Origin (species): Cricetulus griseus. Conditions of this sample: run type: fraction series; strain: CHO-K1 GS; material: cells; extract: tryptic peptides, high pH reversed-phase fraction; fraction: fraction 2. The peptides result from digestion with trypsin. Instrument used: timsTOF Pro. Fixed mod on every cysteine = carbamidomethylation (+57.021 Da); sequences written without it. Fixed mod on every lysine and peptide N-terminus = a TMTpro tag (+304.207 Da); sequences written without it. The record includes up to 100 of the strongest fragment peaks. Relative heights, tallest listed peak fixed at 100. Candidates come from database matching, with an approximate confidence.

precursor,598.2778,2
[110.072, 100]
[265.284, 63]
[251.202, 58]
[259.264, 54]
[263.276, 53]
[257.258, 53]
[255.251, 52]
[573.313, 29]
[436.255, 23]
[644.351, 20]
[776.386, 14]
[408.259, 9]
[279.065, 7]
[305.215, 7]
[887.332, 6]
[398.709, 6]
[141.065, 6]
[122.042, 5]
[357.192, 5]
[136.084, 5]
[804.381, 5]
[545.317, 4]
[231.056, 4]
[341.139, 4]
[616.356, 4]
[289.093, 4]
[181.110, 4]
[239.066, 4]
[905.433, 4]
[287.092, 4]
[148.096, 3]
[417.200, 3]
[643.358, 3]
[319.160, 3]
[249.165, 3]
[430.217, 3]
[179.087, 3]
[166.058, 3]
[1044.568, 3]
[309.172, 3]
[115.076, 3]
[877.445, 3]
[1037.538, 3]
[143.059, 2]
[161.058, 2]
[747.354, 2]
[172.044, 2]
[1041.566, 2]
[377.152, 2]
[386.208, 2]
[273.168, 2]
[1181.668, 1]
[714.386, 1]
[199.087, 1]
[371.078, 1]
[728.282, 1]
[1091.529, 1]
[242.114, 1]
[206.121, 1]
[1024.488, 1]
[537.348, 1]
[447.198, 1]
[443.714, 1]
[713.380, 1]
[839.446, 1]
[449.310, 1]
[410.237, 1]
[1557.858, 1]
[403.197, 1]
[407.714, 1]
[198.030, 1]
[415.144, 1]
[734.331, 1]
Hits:
1) MHACTANS: very likely, 90%
Modified residues: only the fixed ones | Chemical formula: C41[13C]7H79N13[15N]2O16S2 | Theoretical neutral mass: 1194.5446 Da | Explained intensity: 31% | Cleavages seen: 5 of 7 | Protein match: NEK6-subfamily protein kinase (Nek7, A0A9J7G443) | Protein positions: 313-320 | Precursor neutral mass: 1194.541 Da
Assignments: b1 at 436.255 | b2 at 573.313 | b3 at 644.351 | b4 at 804.381 | b5 at 905.433 | a1 at 408.259 | a2 at 545.317 | a3 at 616.356 | a4 at 776.386 | imm(H) at 110.072 | whole tag at 305.215